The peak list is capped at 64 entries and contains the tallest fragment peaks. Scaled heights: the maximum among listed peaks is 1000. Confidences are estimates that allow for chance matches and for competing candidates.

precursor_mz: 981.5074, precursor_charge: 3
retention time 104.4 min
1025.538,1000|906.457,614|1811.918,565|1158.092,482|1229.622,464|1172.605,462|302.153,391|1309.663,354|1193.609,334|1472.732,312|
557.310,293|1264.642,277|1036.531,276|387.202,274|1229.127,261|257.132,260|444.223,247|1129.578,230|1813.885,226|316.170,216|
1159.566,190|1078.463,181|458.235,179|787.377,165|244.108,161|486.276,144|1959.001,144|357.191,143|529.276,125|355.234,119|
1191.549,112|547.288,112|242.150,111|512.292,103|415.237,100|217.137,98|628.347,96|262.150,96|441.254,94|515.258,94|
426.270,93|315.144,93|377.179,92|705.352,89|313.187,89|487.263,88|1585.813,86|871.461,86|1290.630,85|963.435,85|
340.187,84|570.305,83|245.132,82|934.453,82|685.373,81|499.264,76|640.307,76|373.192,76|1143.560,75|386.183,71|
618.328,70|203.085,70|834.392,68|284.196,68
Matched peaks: 1025.538 y10, 906.457 y16^2+, 1811.918 y16, 1158.092 y20^2+, 1229.622 y22^2+ M+1, 1172.605 y11, 302.153 b3, 1309.663 y12, 1193.609 b22^2+, 1472.732 y13, 557.310 b6, 1264.642 y23^2+, 1036.531 b19^2+, 387.202 y3, 1229.127 y22^2+, 444.223 y4, 1129.578 y19^2+, 316.170 int. AML, 787.377 int. PEIYHF, 244.108 int. GW, 486.276 b5, 1959.001 y17, 357.191 int. GWI, 415.237 b4, 217.137 int. ML-CO, 628.347 b7, 315.144 int. AGW, 1585.813 y14, 871.461 b9, 340.187 int. PEI, 245.132 int. ML, 685.373 b8, 640.307 int. PEIYH, 386.183 int. AAGW, 203.085 int. AM
Best hit: VAMLAAAGWIFPEIYHFPGNTVLGPDR, near certain
Mods: none | Error: +1.9 ppm | Matched intensity: 73% | Cleavages seen: 18 of 26 | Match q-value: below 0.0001 | Protein match: Light harvesting complex protein (LHCP31, D7FUR2) | Residues: 106-132 | Observed mass: 2941.500 Da

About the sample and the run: Sample source (organism): Ectocarpus siliculosus. Sample conditions: strain: Ec32; material: histones from isolated nuclei; extract: acid-extracted histones, SDS-PAGE gel band, protease digest. Proteins were cut into peptides with trypsin. How were the spectra acquired? On Q Exactive HF-X, using HCD.